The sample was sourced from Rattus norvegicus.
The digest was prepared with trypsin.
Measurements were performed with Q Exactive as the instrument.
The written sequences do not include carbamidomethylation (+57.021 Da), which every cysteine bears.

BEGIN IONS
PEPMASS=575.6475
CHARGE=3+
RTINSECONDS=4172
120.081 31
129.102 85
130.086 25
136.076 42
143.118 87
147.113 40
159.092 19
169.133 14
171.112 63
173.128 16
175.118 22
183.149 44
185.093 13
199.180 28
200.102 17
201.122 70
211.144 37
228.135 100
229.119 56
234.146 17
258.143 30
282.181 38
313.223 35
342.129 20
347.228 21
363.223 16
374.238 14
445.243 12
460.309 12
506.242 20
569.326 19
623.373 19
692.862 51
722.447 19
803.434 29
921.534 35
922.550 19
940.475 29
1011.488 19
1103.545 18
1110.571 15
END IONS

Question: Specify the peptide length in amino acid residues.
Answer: Number of residues: 16.

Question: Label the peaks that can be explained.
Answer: y(1)-H2O+ = 129.102 | y(1)-NH3+ = 130.086 | imm. Y = 136.076 | a(2)+ = 143.118 | y(1)+ = 147.113 | b(2)+ = 171.112 | int(IP-CO) = 183.149 | int(IP) = 211.144 | b(3)+ = 228.135 | y(2)-NH3+ = 258.143 | int(PLA) = 282.181 | y(3)+ = 374.238 | int(PLAY) = 445.243 | y(12)++ = 692.862 | y(7)+ = 803.434 | y(8)+ = 940.475 | y(9)+ = 1103.545

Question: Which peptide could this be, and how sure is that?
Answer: VAGIPLAYHSVQDVQK
Reliability: 99%